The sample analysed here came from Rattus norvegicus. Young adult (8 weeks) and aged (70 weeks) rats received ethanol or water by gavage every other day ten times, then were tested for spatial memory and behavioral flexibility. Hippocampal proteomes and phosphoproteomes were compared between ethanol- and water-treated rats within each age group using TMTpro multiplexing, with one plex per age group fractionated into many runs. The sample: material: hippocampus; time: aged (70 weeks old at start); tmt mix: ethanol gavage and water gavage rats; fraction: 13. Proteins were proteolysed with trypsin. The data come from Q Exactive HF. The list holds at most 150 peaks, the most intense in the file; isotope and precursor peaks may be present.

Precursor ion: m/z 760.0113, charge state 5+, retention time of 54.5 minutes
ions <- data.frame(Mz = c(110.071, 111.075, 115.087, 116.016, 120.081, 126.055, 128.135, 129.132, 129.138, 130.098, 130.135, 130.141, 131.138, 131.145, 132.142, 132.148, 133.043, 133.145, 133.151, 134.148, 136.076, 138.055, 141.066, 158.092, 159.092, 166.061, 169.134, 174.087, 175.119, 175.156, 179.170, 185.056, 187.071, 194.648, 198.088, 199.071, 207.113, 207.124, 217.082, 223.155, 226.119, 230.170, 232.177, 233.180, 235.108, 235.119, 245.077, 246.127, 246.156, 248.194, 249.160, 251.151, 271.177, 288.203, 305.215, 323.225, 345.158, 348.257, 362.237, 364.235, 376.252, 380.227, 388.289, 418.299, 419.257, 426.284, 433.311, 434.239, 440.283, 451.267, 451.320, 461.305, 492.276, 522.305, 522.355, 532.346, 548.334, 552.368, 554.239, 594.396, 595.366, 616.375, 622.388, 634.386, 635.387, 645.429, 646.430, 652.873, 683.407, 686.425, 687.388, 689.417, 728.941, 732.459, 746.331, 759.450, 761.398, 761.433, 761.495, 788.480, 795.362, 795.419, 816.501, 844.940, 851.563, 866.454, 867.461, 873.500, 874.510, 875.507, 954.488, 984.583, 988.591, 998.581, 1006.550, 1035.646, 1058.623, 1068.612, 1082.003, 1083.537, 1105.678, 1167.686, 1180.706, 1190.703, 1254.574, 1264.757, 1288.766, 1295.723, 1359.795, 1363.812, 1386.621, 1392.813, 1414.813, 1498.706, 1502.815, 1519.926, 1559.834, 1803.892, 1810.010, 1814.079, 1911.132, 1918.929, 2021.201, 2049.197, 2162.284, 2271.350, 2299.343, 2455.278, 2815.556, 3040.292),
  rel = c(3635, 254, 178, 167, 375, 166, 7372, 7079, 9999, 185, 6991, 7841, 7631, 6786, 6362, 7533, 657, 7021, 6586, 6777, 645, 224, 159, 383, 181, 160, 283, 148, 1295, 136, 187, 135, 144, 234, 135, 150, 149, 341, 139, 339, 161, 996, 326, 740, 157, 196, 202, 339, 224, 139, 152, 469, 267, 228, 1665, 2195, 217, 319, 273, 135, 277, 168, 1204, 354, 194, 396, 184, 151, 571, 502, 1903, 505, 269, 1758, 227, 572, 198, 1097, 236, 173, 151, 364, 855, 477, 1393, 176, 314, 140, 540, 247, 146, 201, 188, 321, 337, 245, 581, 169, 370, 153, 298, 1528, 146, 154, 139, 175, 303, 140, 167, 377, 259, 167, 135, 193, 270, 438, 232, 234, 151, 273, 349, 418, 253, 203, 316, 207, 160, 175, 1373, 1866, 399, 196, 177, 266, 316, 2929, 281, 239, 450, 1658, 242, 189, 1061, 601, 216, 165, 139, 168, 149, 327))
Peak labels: 175.119 is y1; 288.203 is y2; 451.267 is y3; 522.305 is y4; 635.387 is y5; 795.419 is y6; 866.454 is y7; 1254.574 is y11; 1498.706 is y13; 419.257 is b1; 1035.646 is b4; 1814.079 is b11; 1911.132 is b12; 683.407 is b13 3+; 158.092 is y1-NH3; 271.177 is y2-NH3; 434.239 is y3-NH3; 345.158 is internal AC(cam)I; 364.235 is internal IHL; 110.071 is imm. H; 133.043 is imm. C(cam); 136.076 is imm. Y; 305.215 is tag ion; 128.135 is reporter ion; 129.132 is reporter ion; 129.138 is reporter ion; 130.135 is reporter ion; 130.141 is reporter ion; 131.138 is reporter ion; 131.145 is reporter ion; 132.142 is reporter ion; 132.148 is reporter ion; 133.145 is reporter ion; 133.151 is reporter ion; 134.148 is reporter ion; 111.075 is imm. H M+1
Shortlist:
1) (tmtpro)-NSK(tmtpro)PVHTTILNPHIHLMGDESAC(cam)IAYIR (prob. 0.99)
Modifications: a TMTpro tag on the N-terminus, a TMTpro tag on K3 and carbamidomethylation on C23 | Formula: C155[13C]14H273N43[15N]4O47S2 | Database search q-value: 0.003 | From protein: Calcium/calmodulin-dependent protein kinase type II subunit alpha (Camk2a, P11275) | Organism: Rattus norvegicus | Residues the ladder does not order: S2-P4, V5-N11, I14-H15, L16-M17, G18-S21